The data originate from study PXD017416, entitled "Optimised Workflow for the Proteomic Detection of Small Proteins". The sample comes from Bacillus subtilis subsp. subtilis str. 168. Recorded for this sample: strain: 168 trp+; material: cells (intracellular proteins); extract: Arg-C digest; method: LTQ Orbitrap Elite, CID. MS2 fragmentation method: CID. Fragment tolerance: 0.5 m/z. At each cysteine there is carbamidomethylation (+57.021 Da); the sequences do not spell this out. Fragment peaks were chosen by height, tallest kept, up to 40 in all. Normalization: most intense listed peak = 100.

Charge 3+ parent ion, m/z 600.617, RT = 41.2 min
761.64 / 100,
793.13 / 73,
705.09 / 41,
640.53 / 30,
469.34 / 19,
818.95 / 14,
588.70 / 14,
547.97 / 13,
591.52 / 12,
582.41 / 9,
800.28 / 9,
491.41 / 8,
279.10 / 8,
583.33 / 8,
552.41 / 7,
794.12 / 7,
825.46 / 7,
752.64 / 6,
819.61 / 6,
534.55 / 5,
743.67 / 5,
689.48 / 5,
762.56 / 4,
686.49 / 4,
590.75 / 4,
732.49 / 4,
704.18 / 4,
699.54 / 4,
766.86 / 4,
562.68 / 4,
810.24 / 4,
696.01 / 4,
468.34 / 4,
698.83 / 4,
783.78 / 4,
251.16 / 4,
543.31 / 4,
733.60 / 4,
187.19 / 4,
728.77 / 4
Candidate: YDLENALRGSEEFTR
Assignment confidence: 0.99
Monoisotopic mass: 1798.8486 Da | Backbone bonds with an ion: 8 of 14 | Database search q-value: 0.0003 | Protein's organism: Bacillus subtilis | Termini: one end was not made by the enzyme
Assigned peaks:
761.64 / 100 "y(13)++",
793.13 / 73 "none",
705.09 / 41 "y(12)++",
640.53 / 30 "y(11)++",
469.34 / 19 "none",
818.95 / 14 "y(14)++",
588.70 / 14 "none",
547.97 / 13 "y(9)++",
591.52 / 12 "none",
582.41 / 9 "none",
800.28 / 9 "none",
491.41 / 8 "y(8)++",
279.10 / 8 "b(2)",
583.33 / 8 "none",
552.41 / 7 "y(4)",
794.12 / 7 "none",
825.46 / 7 "y(7)",
752.64 / 6 "none",
819.61 / 6 "none",
534.55 / 5 "none",
743.67 / 5 "none",
689.48 / 5 "none",
762.56 / 4 "none",
686.49 / 4 "none",
590.75 / 4 "none",
732.49 / 4 "none",
704.18 / 4 "none",
699.54 / 4 "none",
766.86 / 4 "none",
562.68 / 4 "none",
810.24 / 4 "none",
696.01 / 4 "none",
468.34 / 4 "none",
698.83 / 4 "none",
783.78 / 4 "none",
251.16 / 4 "a(2)",
543.31 / 4 "none",
733.60 / 4 "none",
187.19 / 4 "none",
728.77 / 4 "none"